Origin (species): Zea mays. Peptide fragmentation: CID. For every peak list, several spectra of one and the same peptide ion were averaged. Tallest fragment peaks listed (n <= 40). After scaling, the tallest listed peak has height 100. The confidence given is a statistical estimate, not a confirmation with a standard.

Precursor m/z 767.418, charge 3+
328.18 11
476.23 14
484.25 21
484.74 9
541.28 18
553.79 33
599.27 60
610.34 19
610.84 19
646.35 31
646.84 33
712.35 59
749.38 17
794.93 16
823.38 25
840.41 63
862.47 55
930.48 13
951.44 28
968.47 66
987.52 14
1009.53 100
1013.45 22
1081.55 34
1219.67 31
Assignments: 484.25 -> y4, 599.27 -> y5 +N(deam), 712.35 -> y6 +L, 840.41 -> y7 +Q, 968.47 -> y8 +Q, 484.74 -> y8++, 1081.55 -> y9 +L, 541.28 -> y9++, 646.35 -> y11++ +PL, 930.48 -> y17++, 328.18 -> b3 +DLV, 749.38 -> b8, 862.47 -> b9 +L, 1009.53 -> b10 +F, 553.79 -> b11++ +P, 1219.67 -> b12 +L, 610.34 -> b12++, 794.93 -> b15++ +LQQ, 823.38 -> y7-NH3, 951.44 -> y8-NH3, 476.23 -> y8-NH3++, 610.84 -> b12++ isotope, 646.84 -> y11++ isotope
Plausible peptides: {"DLVLGHGGLFPLLQQLN(deam)EHAK": "99%"}
PTMs: deamidation on N17; Calculated monoisotopic mass: 2299.2325 Da; Share of listed intensity explained: 96%; Bonds covered: 12 of 20; Residues whose order the peaks leave open: D1-V3, G5-G8, E18-K21